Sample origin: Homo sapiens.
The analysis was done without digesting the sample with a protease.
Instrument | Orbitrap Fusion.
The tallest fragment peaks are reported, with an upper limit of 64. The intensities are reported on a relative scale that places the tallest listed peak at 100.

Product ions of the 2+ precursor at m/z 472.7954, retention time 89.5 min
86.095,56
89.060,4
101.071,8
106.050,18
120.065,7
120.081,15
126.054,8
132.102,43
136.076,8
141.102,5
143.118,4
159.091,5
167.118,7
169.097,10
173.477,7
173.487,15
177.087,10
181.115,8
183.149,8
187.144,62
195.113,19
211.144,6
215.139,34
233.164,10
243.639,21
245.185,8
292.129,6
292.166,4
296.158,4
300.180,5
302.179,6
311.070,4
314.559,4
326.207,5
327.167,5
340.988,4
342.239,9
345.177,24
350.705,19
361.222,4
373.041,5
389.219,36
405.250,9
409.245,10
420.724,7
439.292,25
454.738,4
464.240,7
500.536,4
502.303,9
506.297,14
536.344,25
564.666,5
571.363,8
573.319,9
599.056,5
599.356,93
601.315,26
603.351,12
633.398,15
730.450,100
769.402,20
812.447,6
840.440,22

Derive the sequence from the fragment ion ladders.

The precursor at m/z 472.7954, charge 2+, has a neutral mass of 943.576 Da.

y ladder (C-terminus first), start = water + proton (19.018):
y1 132.102: +113.084 = L/I
y2 245.185: +113.083 = L/I
y3 342.239: +97.054 = P
y4 439.292: +97.053 = P
y5 536.344: +97.052 = P
y6 633.398: +97.054 = P
Mass difference, last y ion to MH+: 311.19 = a stretch that the mass alone does not identify

The b series goes from the N-terminus, and its starting value is a proton (1.007):
b2 211.144: +210.137 = a gap that could be L/I + P
b4 409.245: +198.101 = a gap that could be P + T
b5 506.297: +97.052 = P
b6 603.351: +97.054 = P
End of the b ladder to MH+ - H2O: 323.22 = a stretch that the mass alone does not identify

The complement of y 633.398 lies 101.05 from b 211.144: T

From these steps alone: {210.137}TPPPPLL. Mass does not tell L from I, so L stands for either.

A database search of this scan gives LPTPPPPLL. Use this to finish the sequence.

210.137 Da is LP, whose residues add up to 210.137.
Calculated mass 943.574 Da; observed 943.576 Da.

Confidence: confident, 99%
Peak identities:
- 86.095: Imm-L/I
- 132.102: y1
- 183.149: a2
- 211.144: b2
- 245.185: y2
- 292.166: internal-PPP
- 296.158: internal-PTP
- 342.239: y3
- 389.219: internal-PPPP
- 405.250: internal-PPPL
- 409.245: b4
- 439.292: y4
- 502.303: internal-PPPPL
- 506.297: b5
- 536.344: y5
- 603.351: b6
- 633.398: y6